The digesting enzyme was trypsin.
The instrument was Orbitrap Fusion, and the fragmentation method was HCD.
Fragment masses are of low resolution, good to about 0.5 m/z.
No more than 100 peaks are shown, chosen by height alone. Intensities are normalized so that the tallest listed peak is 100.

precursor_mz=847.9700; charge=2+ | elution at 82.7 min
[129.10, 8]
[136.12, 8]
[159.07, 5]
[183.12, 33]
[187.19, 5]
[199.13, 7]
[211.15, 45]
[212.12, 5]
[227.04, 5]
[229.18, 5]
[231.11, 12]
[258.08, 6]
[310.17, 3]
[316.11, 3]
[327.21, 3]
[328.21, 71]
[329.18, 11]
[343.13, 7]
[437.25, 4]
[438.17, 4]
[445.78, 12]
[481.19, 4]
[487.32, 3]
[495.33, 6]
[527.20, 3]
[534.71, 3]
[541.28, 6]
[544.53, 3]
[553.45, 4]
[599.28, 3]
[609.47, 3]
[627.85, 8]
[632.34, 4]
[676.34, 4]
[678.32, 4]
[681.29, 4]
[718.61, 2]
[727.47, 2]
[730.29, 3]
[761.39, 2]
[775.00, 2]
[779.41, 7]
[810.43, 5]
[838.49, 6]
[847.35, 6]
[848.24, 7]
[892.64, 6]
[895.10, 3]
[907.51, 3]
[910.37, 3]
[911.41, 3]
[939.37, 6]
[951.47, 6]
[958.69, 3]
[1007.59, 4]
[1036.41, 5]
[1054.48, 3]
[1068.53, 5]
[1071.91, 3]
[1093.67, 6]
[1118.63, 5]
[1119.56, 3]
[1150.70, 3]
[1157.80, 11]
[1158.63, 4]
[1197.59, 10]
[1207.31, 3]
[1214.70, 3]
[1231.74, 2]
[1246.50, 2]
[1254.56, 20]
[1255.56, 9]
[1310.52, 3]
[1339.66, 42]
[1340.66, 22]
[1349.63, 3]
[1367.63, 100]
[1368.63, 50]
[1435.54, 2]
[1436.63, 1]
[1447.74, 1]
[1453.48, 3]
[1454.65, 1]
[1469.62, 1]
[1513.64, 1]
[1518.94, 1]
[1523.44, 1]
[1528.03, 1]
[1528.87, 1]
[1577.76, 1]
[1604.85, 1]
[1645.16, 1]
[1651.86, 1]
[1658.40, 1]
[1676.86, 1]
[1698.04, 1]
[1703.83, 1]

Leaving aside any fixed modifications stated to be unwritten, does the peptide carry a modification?
None to report.

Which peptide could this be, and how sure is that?
* GIRLLQEEEEGLPLV, probability 99%

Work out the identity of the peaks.
  231.11 y2
  327.21 b3
  328.21 y3
  481.19 y5-17
  553.45 b5
  627.85 b11(2+)
  681.29 b6
  810.43 b7
  939.37 b8
  1068.53 b9
  1197.59 b10
  1254.56 b11
  1255.56 y11
  1339.66 a12
  1349.63 b12-18
  1367.63 b12
  1368.63 y12
  1577.76 b14

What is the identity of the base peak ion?
For m/z 1367.63, the assignment is b12: the first 12 residues (GIRLLQEEEEGL), charge 1+.